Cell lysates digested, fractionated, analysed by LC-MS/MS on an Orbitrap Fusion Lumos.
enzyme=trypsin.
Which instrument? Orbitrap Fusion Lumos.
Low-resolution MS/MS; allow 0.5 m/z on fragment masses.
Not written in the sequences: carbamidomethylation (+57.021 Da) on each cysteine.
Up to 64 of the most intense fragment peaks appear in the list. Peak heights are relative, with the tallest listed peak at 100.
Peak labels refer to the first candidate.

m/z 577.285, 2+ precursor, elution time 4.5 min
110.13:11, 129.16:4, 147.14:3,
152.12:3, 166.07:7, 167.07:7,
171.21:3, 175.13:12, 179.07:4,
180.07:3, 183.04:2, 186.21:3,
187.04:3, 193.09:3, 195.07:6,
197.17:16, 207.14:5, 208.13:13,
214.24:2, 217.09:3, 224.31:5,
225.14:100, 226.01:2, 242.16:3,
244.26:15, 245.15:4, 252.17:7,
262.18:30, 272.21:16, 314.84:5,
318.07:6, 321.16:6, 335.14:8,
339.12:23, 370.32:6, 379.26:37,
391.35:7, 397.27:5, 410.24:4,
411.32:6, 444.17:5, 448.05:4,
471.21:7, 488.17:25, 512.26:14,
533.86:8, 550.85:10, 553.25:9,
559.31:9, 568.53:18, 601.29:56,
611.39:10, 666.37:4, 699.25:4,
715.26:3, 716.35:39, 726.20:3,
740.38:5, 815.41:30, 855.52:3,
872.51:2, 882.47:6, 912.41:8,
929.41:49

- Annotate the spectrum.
  y(1) = 175.13, y(2) = 262.18, y(4) = 488.17, y(5) = 601.29, y(6) = 716.35, y(7) = 815.41, y(8) = 929.41, y(9)++ = 533.86, b(2) = 225.14, b(3) = 339.12, b(5) = 553.25, b(6) = 666.37, y(4)-NH3 = 471.21, y(6)-NH3 = 699.25, y(8)-NH3 = 912.41, b(2)-H2O = 207.14, b(3)-H2O = 321.16, a(2) = 197.17, a(4) = 410.24, precursor-H2O++ = 568.53, imm H = 110.13

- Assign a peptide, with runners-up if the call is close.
  SHNVDLPESR (confidence 0.99)